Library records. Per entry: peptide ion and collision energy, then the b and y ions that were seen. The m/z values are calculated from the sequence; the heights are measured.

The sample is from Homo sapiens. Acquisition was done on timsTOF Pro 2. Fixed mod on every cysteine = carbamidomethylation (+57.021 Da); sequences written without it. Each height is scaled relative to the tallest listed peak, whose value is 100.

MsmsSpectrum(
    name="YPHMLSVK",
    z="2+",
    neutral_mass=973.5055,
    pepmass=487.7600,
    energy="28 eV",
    mz_values=np.array([577.338, 446.297, 333.213, 398.182, 714.397, 529.223, 729.339, 828.407, 811.449]),
    intensity_values=np.array([100, 47, 37, 34, 32, 22, 22, 18, 17]),
    ann=["y(5)", "y(4)", "y(3)", "b(3)", "y(6)", "b(4)", "b(6)", "b(7)", "y(7)"]
)

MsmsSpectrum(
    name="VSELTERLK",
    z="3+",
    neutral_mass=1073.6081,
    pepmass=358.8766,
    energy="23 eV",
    mz_values=np.array([444.761, 260.197, 488.277, 646.388, 888.515, 408.217, 759.472, 530.282]),
    intensity_values=np.array([100, 71, 60, 57, 53, 50, 28, 11]),
    ann=["y(7)^2+", "y(2)", "y(8)^2+", "y(5)", "y(7)", "b(7)^2+", "y(6)", "b(5)"]
)

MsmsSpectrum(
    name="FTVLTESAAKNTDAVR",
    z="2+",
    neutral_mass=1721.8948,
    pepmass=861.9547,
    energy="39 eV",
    mz_values=np.array([461.276, 920.472, 675.342, 1032.543, 249.123, 849.435, 874.474, 778.398, 803.437, 691.366, 1263.658, 562.324, 1548.790, 345.224, 1375.718, 945.511, 1161.586, 1262.634]),
    intensity_values=np.array([100, 89, 84, 72, 66, 63, 58, 57, 57, 53, 49, 42, 36, 34, 33, 14, 14, 14]),
    ann=["b(4)", "b(9)", "y(6)", "y(10)", "b(2)", "b(8)", "y(8)", "b(7)", "y(7)", "b(6)", "b(12)", "b(5)", "b(15)", "y(3)", "y(13)", "y(9)", "y(11)", "y(12)"]
)

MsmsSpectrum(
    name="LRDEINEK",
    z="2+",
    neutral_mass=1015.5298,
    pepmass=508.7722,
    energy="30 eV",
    mz_values=np.array([741.389, 514.262, 390.198, 627.346, 870.432, 503.282, 276.155, 632.325, 385.219, 747.352, 903.453]),
    intensity_values=np.array([100, 76, 51, 43, 38, 24, 24, 20, 17, 14, 12]),
    ann=["b(6)", "b(4)", "y(3)", "b(5)", "b(7)", "y(4)", "y(2)", "y(5)", "b(3)", "y(6)", "y(7)"]
)

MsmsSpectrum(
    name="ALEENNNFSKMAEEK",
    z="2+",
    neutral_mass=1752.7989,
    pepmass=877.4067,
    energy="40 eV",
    mz_values=np.array([276.155, 785.342, 735.371, 476.235, 1147.538, 822.403, 314.171, 671.299, 607.276, 1197.557, 1278.578, 932.411, 1349.615, 1440.642, 1083.514, 969.471, 443.214]),
    intensity_values=np.array([100, 97, 64, 60, 55, 52, 51, 49, 47, 44, 44, 41, 34, 34, 32, 19, 18]),
    ann=["y(2)", "b(7)", "y(6)", "y(4)", "b(10)", "y(7)", "b(3)", "b(6)", "y(5)", "y(10)", "b(11)", "b(8)", "b(12)", "y(12)", "y(9)", "y(8)", "b(4)"]
)

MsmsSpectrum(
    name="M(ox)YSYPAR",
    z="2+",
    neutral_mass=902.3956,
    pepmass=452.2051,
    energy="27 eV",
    mz_values=np.array([593.304, 343.209, 756.367, 311.106, 506.272, 398.138, 729.291]),
    intensity_values=np.array([100, 48, 32, 25, 25, 4, 4]),
    ann=["y(5)", "y(3)", "y(6)", "b(2)", "y(4)", "b(3)", "b(6)"]
)